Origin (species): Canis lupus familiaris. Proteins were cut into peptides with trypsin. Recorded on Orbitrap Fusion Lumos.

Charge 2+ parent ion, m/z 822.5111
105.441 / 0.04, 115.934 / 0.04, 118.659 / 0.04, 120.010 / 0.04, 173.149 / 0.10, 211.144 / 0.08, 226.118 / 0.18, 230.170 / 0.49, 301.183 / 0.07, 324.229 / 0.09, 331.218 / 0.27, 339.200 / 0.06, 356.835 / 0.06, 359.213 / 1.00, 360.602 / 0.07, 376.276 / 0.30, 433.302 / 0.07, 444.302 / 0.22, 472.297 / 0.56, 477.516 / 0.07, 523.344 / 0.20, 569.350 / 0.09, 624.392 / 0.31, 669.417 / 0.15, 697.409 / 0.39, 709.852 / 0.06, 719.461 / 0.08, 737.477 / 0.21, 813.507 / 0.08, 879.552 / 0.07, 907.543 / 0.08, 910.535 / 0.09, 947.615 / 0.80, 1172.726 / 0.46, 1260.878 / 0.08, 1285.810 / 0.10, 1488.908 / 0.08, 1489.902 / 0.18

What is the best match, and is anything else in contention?
[TMT6plex]-ELPQPLLTFK[TMT6plex]
Confidence: near certain
Also possible: none

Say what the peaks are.
internal LP: 211.14
internal PQ: 226.12
tag ion: 230.17
internal PLL: 324.23
a1: 331.22
internal LPQ: 339.20
b1: 359.21
y1: 376.28
a2: 444.30
b2: 472.30
y2: 523.34
b3: 569.35
y3: 624.39
a4: 669.42
b4: 697.41
y4-H2O: 719.46
y4: 737.48
prec-H2O(2+): 813.51
a6: 879.55
b6: 907.54
y6: 947.62
y8: 1172.73
y9: 1285.81

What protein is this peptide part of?
Rho GTPase activating protein 8 (ARHGAP8, A0A8I3NMH6), residues 476 to 485 (shared; other genes: 1).

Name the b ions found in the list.
b1, b2, b3, b4 and b6.

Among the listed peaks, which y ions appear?
y1, y2, y3, y4, y6, y8 and y9.

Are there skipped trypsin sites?
None were missed.